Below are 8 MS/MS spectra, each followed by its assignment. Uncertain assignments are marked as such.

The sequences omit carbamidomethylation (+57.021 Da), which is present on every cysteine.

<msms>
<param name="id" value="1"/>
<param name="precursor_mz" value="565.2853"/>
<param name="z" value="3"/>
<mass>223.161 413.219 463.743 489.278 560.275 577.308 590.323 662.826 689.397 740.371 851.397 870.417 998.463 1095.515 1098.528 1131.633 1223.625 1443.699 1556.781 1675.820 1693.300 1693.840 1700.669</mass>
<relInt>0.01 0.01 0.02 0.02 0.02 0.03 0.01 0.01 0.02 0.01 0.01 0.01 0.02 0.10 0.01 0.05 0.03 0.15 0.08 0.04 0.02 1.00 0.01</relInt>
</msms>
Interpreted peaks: 577.308 [y4], 740.371 [y5 +Y], 998.463 [y7 +EE], 1095.515 [y8 +P], 1223.625 [y9 +K], 1443.699 [y11 +GY], 1556.781 [y12 +L], 413.219 [b7++], 851.397 [y6-H2O], 1693.840 [prec]
Shortlist:
* HLGYKPEEYK(hib)MGR: 0.85

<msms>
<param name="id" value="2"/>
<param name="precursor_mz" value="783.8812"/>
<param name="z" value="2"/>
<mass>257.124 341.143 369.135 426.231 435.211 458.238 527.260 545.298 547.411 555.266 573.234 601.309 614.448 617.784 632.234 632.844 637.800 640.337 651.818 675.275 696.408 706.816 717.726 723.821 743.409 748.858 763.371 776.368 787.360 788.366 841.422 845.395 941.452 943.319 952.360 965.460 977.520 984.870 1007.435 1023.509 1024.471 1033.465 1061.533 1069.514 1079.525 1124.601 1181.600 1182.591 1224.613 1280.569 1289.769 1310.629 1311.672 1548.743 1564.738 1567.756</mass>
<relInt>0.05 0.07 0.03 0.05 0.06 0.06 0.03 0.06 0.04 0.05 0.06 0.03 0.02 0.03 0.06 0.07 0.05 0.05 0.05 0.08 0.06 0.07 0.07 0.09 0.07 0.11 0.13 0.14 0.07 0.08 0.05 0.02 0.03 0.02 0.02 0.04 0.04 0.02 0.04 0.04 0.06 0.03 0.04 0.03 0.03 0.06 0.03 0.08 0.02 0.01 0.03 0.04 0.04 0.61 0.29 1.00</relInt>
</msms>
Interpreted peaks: 458.238 [y4], 763.371 [y7 +GTF], 977.520 [y8 +K(hib)], 1181.600 [y10 +GF], 1310.629 [y11 +E], 257.124 [b2 +QQ], 555.266 [b9++], 369.135 [b3-NH3], 573.234 [b5-NH3], 787.360 [b6-NH3]
Shortlist:
* QQEGFK(hib)GTFPDAR: 0.40

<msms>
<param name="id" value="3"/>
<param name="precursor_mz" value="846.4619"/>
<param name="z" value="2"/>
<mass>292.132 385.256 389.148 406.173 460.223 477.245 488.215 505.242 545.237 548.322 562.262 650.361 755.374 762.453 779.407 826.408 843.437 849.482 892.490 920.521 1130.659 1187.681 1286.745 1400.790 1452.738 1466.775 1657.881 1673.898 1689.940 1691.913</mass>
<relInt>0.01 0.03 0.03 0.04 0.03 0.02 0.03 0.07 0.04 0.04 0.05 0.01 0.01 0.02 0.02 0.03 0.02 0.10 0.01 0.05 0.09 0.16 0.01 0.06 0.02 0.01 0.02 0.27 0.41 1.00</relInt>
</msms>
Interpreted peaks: 385.256 [y3 +PLR], 548.322 [y4 +Y], 762.453 [y5 +K(hib)], 849.482 [y6 +S], 920.521 [y7 +A], 1130.659 [y9 +PL], 1187.681 [y10 +G], 1286.745 [y11 +V], 1400.790 [y12 +N], 292.132 [b2 +QY], 406.173 [b3 +N], 505.242 [b4 +V], 562.262 [b5 +G], 843.437 [b8 +PLA], 389.148 [b3-NH3], 488.215 [b4-NH3], 545.237 [b5-NH3], 755.374 [b7-NH3], 826.408 [b8-NH3], 477.245 [a4], 1691.913 [prec]
Shortlist:
* QYNVGPLASK(hib)YPLR: 0.90

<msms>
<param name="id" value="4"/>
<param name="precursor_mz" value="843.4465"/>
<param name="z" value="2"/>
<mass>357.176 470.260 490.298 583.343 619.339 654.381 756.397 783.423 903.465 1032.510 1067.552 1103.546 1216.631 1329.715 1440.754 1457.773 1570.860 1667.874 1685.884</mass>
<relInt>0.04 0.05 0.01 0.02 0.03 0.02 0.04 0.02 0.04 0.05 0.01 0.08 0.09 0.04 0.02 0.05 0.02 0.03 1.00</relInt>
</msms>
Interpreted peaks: 490.298 [y3 +K(hib)TR], 619.339 [y4 +E], 756.397 [y5 +H], 903.465 [y6 +F], 1032.510 [y7 +E], 1103.546 [y8 +A], 1216.631 [y9 +L], 1329.715 [y10 +I], 1457.773 [y11 +Q], 1570.860 [y12 +L], 357.176 [b3 +DLQ], 470.260 [b4 +I], 583.343 [b5 +L], 654.381 [b6 +A], 783.423 [b7 +E], 1067.552 [b9 +FH], 1440.754 [y11-NH3], 1685.884 [prec]
Shortlist:
* DLQILAEFHEK(hib)TR: 0.85

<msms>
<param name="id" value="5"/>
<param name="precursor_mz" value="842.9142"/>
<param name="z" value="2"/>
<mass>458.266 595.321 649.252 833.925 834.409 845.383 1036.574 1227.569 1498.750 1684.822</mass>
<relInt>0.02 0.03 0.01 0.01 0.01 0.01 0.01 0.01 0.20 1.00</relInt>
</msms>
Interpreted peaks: 458.266 [y4], 595.321 [y5 +H], 1036.574 [y8 +NK(hib)I], 1498.750 [y12], 649.252 [b6], 1227.569 [b10], 834.409 [prec-NH3++], 1684.822 [prec]
Shortlist:
* ADPSDYNK(hib)IHPVDK: 0.40

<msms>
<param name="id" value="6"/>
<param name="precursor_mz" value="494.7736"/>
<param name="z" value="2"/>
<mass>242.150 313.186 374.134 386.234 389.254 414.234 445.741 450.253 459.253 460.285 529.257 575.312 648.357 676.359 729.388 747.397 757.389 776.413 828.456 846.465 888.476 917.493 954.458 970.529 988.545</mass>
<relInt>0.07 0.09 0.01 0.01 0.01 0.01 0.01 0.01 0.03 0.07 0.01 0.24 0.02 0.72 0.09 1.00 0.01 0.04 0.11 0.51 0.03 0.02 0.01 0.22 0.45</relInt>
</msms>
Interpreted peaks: 389.254 [y2 +K(hib)R], 460.285 [y3 +A], 575.312 [y4 +D], 676.359 [y5 +T], 747.397 [y6 +A], 846.465 [y7 +V], 917.493 [y8 +A], 459.253 [y8++], 242.150 [b3 +AAV], 313.186 [b4 +A], 414.234 [b5 +T], 529.257 [b6 +D], 729.388 [y6-H2O], 828.456 [y7-H2O], 450.253 [y8-H2O++]
Shortlist:
* AAVATDAK(hib)R: 0.90

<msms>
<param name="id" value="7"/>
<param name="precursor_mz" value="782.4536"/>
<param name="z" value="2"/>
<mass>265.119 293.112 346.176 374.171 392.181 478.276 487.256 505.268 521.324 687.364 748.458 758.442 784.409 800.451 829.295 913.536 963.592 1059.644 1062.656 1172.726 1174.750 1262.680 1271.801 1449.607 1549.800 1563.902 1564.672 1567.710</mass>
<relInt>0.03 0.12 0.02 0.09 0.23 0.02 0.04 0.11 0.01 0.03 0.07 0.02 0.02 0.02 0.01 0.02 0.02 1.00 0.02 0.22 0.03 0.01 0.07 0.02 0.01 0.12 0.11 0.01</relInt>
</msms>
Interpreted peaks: 748.458 [y6], 1059.644 [y8 +PK(hib)], 1172.726 [y9 +L], 1271.801 [y10 +V], 293.112 [b2 +EY], 392.181 [b3 +V], 505.268 [b4 +L], 521.324 [y8-H2O++], 374.171 [b3-H2O], 487.256 [b4-H2O], 265.119 [a2], 1563.902 [prec], 800.451 [internal PK(hib)FEVI]
Shortlist:
* EYVLPK(hib)FEVIIK: 0.40

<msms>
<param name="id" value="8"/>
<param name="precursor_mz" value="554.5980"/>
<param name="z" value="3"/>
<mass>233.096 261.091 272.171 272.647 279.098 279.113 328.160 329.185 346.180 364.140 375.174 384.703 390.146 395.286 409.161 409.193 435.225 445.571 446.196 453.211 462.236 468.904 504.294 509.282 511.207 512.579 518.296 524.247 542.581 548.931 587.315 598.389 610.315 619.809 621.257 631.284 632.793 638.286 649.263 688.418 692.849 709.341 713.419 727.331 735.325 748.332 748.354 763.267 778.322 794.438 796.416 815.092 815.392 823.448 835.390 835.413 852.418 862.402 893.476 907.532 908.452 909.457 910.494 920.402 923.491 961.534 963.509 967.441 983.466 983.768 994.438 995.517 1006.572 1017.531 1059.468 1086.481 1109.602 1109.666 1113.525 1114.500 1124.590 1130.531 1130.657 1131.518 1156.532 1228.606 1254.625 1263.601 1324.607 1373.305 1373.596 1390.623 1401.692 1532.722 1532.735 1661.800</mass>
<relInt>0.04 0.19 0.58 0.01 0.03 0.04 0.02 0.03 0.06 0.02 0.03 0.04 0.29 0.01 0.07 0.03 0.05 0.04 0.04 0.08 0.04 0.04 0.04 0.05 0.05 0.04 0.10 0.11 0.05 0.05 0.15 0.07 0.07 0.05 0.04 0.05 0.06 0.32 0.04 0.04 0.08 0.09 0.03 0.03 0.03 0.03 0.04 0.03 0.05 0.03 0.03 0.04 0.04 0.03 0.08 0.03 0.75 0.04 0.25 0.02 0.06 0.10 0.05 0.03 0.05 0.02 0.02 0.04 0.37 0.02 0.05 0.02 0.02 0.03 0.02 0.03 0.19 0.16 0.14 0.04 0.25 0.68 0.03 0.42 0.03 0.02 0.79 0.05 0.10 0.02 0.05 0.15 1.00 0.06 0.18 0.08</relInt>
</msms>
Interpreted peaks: 272.171 [y2 +PR], 587.315 [y5 +VTD], 909.457 [y8 +NAH], 1254.625 [y10 +MK(hib)], 1401.692 [y11 +F], 1532.735 [y12 +M], 261.091 [b2 +EM], 1390.623 [b11], 390.146 [b3-H2O], 735.325 [b5-H2O], 920.402 [b7-H2O], 1156.532 [b9-H2O], 1373.596 [b11-NH3], 233.096 [a2], 453.211 [internal HVTD]
Shortlist:
* EMFMK(hib)NAHVTDPR: 0.90

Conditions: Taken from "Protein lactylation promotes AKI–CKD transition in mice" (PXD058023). Species: Mus musculus. The study asks whether protein lactylation drives the transition from acute kidney injury to chronic kidney disease in mice. Severe and moderate ischemic AKI models (35 or 25 min bilateral renal ischemia) were compared, and the lactylome of kidney tissue was profiled over time after injury. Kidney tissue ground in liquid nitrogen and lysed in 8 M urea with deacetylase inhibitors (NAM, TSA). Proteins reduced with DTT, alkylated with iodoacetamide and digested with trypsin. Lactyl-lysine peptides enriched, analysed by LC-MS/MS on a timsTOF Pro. The proteins were cleaved with trypsin. MS used: timsTOF Pro. Fragment peaks have been charge-reduced to 1+ wherever their charge could be determined.